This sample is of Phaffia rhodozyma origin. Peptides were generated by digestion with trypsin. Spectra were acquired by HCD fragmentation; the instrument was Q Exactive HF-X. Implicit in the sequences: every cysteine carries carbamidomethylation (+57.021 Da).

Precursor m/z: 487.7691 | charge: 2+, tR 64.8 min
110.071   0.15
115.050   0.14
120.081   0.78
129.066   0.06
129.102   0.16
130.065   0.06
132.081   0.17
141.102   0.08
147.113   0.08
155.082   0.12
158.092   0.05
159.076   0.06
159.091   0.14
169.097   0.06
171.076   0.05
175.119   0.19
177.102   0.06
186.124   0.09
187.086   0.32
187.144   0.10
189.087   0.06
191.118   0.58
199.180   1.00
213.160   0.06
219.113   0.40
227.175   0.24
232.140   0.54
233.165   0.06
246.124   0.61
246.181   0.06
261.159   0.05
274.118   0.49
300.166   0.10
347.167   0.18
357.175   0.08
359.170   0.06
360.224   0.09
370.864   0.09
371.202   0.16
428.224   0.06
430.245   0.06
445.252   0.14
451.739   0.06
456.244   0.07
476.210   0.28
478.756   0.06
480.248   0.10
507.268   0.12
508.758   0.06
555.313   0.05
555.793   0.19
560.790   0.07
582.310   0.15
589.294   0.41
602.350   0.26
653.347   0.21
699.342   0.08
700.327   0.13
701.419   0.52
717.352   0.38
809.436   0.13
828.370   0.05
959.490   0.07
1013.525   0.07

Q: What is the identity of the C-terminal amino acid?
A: Lysine, i.e. K.

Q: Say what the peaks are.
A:
246.124	a2+
701.419	y6+
274.118	b2+
602.350	y5+
129.102	y1-H2O+
159.091	immonium W
360.224	y3+
147.113	y1+
246.181	y2+

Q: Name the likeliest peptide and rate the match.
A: SWVLENVK
Confidence: very strong, 98%

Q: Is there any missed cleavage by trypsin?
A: It has none.

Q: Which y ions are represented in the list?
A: y1, y2, y3, y5 and y6.